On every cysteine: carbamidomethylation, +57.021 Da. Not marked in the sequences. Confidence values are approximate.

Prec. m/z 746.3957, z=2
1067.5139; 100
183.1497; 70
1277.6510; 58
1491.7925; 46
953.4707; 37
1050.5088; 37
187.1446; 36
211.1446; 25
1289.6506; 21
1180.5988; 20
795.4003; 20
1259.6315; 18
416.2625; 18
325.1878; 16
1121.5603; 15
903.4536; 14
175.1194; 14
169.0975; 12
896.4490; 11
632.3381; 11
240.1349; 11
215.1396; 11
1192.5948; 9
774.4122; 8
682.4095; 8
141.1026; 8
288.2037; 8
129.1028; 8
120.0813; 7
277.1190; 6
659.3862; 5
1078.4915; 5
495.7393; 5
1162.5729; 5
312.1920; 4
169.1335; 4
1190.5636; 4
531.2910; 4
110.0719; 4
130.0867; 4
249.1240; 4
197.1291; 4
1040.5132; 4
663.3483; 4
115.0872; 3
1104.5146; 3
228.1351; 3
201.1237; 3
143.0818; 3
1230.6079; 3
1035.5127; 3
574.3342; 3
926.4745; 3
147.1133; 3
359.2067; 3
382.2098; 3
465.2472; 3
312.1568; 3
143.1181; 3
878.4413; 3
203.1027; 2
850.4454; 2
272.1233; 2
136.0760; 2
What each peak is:
- y1+ +R, 175.1194
- y3+ +LQ, 416.2625
- y4+ +D, 531.2910
- y5+ +T, 632.3381
- y6+ +Y, 795.4003
- y7+ +T, 896.4490
- y8+ +G, 953.4707
- y9+ +N, 1067.5139
- y10+ +I, 1180.5988
- y11+ +P, 1277.6510
- b2+ +TL, 215.1396
- b3+ +P, 312.1920
- y7-H2O+, 878.4413
- y11-H2O+, 1259.6315
- b2-H2O+, 197.1291
- a2+, 187.1446
- precursor+, 1491.7925
- internal LP-CO, 183.1497
- internal LP, 211.1446
- internal IN, 228.1351
- internal PIN, 325.1878
- internal PING, 382.2098
- imm(Y), 136.0760
Possible peptides:
* TLPINGTYTDLQR, 0.99
Modified residues: none; Molecular formula: C65H106N18O22; Theoretical neutral mass: 1490.7729 Da; Mass error: +2.6 ppm; Explained intensity: 67%; Bonds covered: 10 of 12

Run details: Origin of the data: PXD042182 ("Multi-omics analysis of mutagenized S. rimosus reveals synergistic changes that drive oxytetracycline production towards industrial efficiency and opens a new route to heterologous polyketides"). Taxon: Streptomyces rimosus subsp. rimosus. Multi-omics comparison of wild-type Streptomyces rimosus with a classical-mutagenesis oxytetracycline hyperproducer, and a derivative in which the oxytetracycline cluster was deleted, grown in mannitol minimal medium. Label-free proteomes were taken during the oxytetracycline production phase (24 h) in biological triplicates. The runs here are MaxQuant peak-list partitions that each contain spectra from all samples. The sample: material: cells. Digested with trypsin. Spectrometer: Q Exactive HF. These are deconvoluted peaks, so an ion of higher charge, the precursor included, can appear at its 1+ m/z.